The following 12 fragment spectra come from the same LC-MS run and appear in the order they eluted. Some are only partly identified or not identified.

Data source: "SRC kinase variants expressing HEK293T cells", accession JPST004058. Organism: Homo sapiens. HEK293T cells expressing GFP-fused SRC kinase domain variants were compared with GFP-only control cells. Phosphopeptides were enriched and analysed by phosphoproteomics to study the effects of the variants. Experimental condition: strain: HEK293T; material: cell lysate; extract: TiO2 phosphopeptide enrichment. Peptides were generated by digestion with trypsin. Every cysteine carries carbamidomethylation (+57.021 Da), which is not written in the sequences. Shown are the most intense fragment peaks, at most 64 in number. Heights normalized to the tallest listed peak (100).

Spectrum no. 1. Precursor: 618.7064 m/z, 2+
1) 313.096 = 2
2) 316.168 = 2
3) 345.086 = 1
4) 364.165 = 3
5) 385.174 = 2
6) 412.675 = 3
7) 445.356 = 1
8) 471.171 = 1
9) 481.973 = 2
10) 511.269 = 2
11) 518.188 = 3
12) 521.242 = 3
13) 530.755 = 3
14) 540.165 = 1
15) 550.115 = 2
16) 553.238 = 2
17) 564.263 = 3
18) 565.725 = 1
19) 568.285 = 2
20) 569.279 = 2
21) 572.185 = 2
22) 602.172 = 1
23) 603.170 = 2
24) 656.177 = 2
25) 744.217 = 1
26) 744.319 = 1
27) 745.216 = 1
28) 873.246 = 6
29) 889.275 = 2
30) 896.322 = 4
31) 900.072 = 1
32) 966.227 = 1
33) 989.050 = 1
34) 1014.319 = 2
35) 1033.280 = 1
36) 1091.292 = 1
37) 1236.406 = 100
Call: PY(+79.97)NCEECGK, probability 30%; or PY(+79.97)QCDECGK, probability 15%
Another sequence also explains some of the peaks.
Observed mass: 1235.398 Da
Peak annotations for the first candidate: 364.165 y3; 896.322 y7; 744.217 b5; 873.246 b6; 1033.280 b7; 313.096 a2; 1236.406 prec

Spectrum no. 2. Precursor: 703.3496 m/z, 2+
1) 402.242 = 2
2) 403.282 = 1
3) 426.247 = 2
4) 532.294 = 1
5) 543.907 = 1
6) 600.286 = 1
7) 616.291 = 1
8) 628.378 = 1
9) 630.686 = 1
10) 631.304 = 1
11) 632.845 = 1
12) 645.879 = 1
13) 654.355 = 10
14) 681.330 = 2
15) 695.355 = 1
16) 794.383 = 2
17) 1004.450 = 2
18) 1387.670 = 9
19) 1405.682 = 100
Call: RPATADS(+79.97)PKPSAK, probability 90%
Explained intensity: 86% | Observed mass: 1404.685 Da | Residues the ladder does not order: R1-T4, A5-D6, S7-K9, P10-K13
Peak annotations: 402.242 y4; 794.383 y7; 426.247 b4; 1004.450 b9; 616.291 y12-H2O++; 681.330 b7-H3PO4; 654.355 prec-H3PO4++; 1405.682 prec

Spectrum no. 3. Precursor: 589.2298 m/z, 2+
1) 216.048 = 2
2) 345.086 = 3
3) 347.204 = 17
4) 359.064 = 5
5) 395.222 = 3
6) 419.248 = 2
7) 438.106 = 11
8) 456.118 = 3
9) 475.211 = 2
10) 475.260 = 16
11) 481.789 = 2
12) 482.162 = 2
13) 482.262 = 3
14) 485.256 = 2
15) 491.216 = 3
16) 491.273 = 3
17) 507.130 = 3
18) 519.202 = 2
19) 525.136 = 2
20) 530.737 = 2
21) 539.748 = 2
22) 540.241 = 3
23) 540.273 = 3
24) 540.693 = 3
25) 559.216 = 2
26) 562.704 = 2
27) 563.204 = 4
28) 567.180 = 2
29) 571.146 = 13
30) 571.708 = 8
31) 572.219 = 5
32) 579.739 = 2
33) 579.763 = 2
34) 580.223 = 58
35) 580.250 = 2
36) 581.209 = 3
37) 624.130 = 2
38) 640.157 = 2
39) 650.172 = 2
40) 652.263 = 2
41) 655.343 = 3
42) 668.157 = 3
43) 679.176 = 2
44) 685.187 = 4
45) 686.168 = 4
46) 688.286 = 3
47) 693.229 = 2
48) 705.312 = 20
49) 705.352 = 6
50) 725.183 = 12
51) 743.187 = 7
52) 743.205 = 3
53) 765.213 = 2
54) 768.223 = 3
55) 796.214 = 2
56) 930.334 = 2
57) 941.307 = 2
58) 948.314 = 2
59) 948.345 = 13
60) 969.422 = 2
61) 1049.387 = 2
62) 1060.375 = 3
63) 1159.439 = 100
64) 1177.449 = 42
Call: QTY(+79.97)DDGAATR, probability 99%
Explained intensity: 45% | Observed mass: 1176.445 Da | Residues the ladder does not order: G6-A7, A8-R10
Peak annotations: 347.204 y3; 475.260 y5; 705.312 y7; 948.345 y8; 1049.387 y9; 688.286 y7-NH3; 930.334 y8-H2O; 456.118 b3-NH3; 571.146 b4-NH3; 685.187 b5-H2O; 686.168 b5-NH3; 743.187 b6-NH3; 540.241 prec-H3PO4++; 580.223 prec-H2O++; 1177.449 prec

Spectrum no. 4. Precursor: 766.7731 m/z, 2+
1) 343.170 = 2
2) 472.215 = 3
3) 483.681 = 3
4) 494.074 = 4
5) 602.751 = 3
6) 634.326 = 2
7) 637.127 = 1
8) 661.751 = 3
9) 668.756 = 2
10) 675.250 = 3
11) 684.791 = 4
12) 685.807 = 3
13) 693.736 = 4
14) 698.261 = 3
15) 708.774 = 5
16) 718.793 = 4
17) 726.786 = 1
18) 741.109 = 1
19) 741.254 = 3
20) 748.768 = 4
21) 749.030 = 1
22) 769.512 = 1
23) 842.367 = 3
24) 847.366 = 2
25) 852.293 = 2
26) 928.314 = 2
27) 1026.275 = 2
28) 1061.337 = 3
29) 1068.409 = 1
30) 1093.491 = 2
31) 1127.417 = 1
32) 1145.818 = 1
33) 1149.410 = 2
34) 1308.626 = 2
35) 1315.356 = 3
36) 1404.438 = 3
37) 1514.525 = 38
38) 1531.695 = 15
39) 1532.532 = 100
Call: EGREPDYS(+79.97)EY(+79.97)K, probability 40%; or EGREPDY(+79.97)SEY(+79.97)K, probability 25%; or EGREPDY(+79.97)S(+79.97)EYK, probability 20%
Same sequence; the site is what is uncertain.
Observed mass: 1531.532 Da
Peak annotations for the first candidate: 1061.337 y7; 343.170 b3; 472.215 b4; 847.366 b7; 693.736 y10-NH3++; 1532.532 prec

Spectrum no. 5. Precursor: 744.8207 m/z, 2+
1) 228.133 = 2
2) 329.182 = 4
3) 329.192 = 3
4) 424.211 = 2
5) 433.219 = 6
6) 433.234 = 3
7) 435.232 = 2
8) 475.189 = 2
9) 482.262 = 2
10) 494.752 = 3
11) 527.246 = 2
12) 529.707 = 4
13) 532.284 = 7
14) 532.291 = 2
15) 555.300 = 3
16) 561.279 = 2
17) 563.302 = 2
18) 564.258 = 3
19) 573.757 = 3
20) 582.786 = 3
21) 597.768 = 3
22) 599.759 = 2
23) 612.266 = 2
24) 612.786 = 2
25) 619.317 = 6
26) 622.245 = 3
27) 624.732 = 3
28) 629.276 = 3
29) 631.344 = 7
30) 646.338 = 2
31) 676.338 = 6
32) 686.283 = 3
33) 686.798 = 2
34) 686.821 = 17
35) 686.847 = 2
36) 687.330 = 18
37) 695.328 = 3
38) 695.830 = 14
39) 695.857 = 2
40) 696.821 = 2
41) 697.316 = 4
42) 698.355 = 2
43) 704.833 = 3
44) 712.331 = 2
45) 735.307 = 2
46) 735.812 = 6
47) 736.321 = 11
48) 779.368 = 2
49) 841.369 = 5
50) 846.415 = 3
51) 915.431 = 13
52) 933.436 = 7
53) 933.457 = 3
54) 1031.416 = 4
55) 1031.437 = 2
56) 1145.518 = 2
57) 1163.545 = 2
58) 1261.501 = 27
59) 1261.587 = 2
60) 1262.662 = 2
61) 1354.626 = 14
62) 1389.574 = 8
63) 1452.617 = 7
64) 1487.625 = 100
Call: VQTES(+79.97)STGSVGSNR, probability 55%; or VQTESS(+79.97)TGSVGSNR, probability 30%; or VQTESST(+79.97)GSVGSNR, probability 15%
Same sequence; the site is what is uncertain.
Observed mass: 1487.627 Da
Peak annotations for the first candidate: 433.219 y4; 532.284 y5; 619.317 y6; 676.338 y7; 1031.416 y10; 1261.501 y12; 1389.574 y13; 228.133 b2; 329.182 b3; 846.415 y9-H2O; 933.436 y10-H3PO4; 622.245 y12-H2O++; 686.283 y13-H2O++; 527.246 b5-H3PO4; 695.830 prec-H3PO4++; 735.812 prec-H2O++

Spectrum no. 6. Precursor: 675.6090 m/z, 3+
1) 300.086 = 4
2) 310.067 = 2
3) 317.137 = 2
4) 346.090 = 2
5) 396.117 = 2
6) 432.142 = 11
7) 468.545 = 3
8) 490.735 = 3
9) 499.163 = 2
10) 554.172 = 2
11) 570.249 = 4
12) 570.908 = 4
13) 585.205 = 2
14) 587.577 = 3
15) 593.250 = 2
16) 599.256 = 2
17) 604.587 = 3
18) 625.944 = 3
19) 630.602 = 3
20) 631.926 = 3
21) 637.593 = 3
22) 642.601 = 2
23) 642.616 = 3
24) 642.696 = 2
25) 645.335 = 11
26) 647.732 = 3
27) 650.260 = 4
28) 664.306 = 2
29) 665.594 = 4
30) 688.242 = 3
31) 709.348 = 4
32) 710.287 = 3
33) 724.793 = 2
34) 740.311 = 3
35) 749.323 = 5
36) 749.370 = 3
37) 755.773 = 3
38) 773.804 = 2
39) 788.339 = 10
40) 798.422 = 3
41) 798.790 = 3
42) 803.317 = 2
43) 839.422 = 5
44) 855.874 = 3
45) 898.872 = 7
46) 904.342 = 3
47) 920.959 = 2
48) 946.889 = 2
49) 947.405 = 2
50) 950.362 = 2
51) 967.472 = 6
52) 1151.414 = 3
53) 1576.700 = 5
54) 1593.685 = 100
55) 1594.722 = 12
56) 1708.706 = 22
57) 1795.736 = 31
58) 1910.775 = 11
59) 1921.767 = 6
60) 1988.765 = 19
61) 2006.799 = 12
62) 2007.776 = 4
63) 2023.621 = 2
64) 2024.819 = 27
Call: NDSDPTY(+79.97)GQQGHPNTWK, probability 85%
Explained intensity: 58% | Observed mass: 2023.805 Da | Residues the ladder does not order: P5-Q9, G11-H12, P13-K17
Peak annotations: 645.335 y5; 839.422 y7; 967.472 y8; 1593.685 y13; 1708.706 y14; 1795.736 y15; 599.256 y15+++; 1910.775 y16; 637.593 y16+++; 432.142 b4; 740.311 y12-NH3++; 788.339 y13-H2O++; 946.889 y16-H2O++; 300.086 b3-NH3; 2024.819 prec

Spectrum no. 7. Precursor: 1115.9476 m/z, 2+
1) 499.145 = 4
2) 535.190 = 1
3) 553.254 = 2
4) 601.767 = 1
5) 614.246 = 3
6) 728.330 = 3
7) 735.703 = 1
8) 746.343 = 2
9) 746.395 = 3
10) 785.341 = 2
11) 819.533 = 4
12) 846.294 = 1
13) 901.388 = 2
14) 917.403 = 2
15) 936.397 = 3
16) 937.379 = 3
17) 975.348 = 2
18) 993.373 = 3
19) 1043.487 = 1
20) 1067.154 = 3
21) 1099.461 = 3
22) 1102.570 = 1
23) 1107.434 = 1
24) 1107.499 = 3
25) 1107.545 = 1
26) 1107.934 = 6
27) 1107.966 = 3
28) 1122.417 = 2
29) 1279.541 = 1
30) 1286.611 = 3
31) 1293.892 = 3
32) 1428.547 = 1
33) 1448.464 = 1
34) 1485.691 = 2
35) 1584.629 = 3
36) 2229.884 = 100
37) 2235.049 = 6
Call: EVMESAVGNSSGSGQNEES(+79.97)PR, probability 75%; or EVMESAVGNSSGS(+79.97)GQNEESPR, probability 10%
Same sequence; the site is what is uncertain.
Observed mass: 2229.881 Da
Peak annotations for the first candidate: 614.246 y11++; 1428.547 y13; 1584.629 y15; 746.343 b7; 917.403 b9; 1122.417 y10-H2O; 993.373 y19-NH3++; 728.330 b7-H2O; 785.341 b8-H2O; 1107.434 prec-NH3++

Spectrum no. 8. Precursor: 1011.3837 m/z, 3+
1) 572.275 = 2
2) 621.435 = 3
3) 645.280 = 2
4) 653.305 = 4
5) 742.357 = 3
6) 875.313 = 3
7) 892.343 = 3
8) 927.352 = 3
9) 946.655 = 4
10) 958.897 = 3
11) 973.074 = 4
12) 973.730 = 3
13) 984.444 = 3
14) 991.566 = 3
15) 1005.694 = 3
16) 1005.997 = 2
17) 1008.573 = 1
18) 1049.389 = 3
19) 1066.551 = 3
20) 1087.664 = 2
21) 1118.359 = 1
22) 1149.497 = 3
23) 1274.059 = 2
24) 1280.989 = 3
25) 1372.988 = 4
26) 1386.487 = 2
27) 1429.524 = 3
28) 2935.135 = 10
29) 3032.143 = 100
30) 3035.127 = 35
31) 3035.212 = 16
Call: SSLSNNECGS(+79.97)LDKTS(+79.97)PEMSNSNNDER, probability 10%; or SSLSNNECGSLDKTS(+79.97)PEMSNS(+79.97)NNDER, probability 5%; or SSLSNNECGSLDKTS(+79.97)PEMS(+79.97)NSNNDER, probability 5%; or SSLS(+79.97)NNECGSLDKTS(+79.97)PEMSNSNNDER, probability 5%
Same sequence; the site is what is uncertain.
Observed mass: 3031.129 Da
Peak annotations for the first candidate: 958.897 y16++; 1049.389 b18++; 1429.524 b25++; 3032.143 prec

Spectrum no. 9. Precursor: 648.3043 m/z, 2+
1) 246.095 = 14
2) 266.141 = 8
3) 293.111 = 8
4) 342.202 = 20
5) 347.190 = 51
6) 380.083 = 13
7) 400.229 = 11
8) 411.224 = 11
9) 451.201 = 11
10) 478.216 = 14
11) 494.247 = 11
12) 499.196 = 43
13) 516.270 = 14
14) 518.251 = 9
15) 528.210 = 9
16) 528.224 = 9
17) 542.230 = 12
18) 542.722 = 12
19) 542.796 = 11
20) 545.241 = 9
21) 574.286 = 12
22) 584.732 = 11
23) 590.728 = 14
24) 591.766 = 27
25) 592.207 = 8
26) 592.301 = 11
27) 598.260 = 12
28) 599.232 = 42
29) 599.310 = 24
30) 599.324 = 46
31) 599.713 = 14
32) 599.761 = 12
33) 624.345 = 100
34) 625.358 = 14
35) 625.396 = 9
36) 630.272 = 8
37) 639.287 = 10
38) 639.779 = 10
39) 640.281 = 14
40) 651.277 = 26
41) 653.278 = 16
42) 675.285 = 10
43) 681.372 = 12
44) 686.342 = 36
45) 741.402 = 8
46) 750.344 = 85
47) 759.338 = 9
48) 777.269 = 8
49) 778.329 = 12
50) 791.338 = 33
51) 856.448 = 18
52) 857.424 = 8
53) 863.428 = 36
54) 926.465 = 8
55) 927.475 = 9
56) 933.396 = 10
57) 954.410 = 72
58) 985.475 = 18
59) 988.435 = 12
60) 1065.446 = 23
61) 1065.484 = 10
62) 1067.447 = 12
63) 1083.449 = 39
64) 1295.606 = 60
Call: IVEYS(+79.97)PPSAPR, probability 98%
Explained intensity: 39% | Observed mass: 1294.594 Da | Residues the ladder does not order: P6-R11
Peak annotations: 624.345 y6; 791.338 y7; 954.410 y8; 1083.449 y9; 542.230 y9++; 591.766 y10++; 342.202 b3; 347.190 y7-H3PO4++; 985.475 y9-H3PO4; 1065.446 y9-H2O; 574.286 b5-H3PO4; 926.465 b9-H3PO4; 599.310 prec-H3PO4++; 1295.606 prec; 927.475 b9-H3PO4 13C

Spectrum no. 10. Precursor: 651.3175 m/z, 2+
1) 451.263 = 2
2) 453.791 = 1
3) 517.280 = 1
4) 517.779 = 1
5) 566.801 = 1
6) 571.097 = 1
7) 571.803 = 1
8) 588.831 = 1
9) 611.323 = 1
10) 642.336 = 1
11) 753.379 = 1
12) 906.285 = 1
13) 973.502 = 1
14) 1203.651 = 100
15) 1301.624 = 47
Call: AVLS(+79.97)ERDLYR, probability 90%
Explained intensity: 33% | Observed mass: 1300.620 Da | Residues the ladder does not order: A1-D7, L8-R10
Peak annotations: 451.263 y3; 517.280 y8-H3PO4++; 566.801 y9-H3PO4++; 753.379 b7-H3PO4; 1301.624 prec; 517.779 y8-H3PO4++ 13C

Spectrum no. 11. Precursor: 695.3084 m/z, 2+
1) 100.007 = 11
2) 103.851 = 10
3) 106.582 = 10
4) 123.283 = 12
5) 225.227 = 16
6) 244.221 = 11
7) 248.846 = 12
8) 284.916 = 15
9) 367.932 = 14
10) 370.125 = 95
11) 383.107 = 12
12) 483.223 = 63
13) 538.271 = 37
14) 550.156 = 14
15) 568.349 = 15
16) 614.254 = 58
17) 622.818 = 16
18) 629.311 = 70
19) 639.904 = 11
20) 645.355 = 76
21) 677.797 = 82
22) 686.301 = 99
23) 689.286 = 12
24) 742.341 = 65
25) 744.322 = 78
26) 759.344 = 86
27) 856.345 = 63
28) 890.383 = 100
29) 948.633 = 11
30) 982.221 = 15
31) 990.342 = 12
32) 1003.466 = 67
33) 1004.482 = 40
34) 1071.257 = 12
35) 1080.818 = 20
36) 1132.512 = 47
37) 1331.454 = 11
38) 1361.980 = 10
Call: QEELMQQY(+79.97)LK, probability 90%
Explained intensity: 39% | Observed mass: 1388.602 Da | Residues the ladder does not order: Q1-E2, M5-Q6, Q7-K10
Peak annotations: 890.383 y6; 1003.466 y7; 1132.512 y8; 759.344 b6; 370.125 b3-NH3; 614.254 b5-NH3; 686.301 prec-H2O++

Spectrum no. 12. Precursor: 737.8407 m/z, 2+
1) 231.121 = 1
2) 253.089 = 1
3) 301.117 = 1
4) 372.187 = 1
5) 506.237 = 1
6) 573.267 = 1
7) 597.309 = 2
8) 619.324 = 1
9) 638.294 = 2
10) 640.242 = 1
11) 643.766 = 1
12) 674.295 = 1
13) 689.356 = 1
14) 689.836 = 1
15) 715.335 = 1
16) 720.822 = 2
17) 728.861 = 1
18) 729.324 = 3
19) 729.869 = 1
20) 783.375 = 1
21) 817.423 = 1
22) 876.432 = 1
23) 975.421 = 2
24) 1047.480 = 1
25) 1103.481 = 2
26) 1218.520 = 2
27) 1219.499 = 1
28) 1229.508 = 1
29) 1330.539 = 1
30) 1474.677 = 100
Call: KQDGALY(+79.97)LMAER, probability 90%
Explained intensity: 80% | Observed mass: 1473.667 Da | Residues the ladder does not order: K1-Q2, G4-A5, L6-Y7, M9-R12
Peak annotations: 506.237 y4; 619.324 y5; 975.421 y7; 1103.481 y9; 1218.520 y10; 372.187 b3; 729.324 prec-NH3++; 1474.677 prec